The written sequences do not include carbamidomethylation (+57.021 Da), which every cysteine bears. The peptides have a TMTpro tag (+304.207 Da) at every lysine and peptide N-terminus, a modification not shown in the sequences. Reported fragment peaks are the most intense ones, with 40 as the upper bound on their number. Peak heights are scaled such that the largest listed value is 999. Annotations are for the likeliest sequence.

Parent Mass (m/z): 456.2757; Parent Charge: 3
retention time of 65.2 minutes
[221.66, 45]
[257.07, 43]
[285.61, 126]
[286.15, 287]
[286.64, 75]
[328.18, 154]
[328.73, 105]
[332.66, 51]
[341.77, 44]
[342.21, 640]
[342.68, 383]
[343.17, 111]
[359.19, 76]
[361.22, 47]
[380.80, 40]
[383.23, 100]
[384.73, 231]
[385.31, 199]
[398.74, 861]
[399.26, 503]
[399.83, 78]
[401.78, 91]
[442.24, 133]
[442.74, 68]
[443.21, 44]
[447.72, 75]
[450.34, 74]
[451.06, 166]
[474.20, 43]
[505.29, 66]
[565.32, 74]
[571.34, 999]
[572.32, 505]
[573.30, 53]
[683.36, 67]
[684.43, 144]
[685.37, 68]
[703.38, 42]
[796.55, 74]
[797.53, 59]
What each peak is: 221.66 = b1^2+, 285.61 = b3^2+, 342.21 = b4^2+ or y3-NH3, 342.68 = y6^2+, 359.19 = y3, 398.74 = b5^2+, 442.24 = b1, 474.20 = y4, 571.34 = y5, 572.32 = y5 iso1, 683.36 = b4, 684.43 = y6, 685.37 = y6 iso1, 796.55 = b5
Candidate peptides:
  HAGLLPDLAR (high, 99%)
Modifications: only the fixed ones
Chemical formula: C55[13C]7H104N16[15N]2O16
Monoisotopic mass: 1365.8053 Da
Bonds covered: 6 of 9
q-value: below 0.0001
From protein: Putative phosphotriesterase-family protein (KY5_0854, A0A291Q2N7)
Position in protein: 73-82
Measured neutral mass: 1365.805 Da

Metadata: Taxonomy: Streptomyces formicae. Sample conditions: material: whole-cell biomass; medium: SFM agar; time: 5 days growth. Protein cleavage by trypsin. Instrument: Orbitrap Eclipse, CID. Fragment m/z values are accurate only to about 0.5.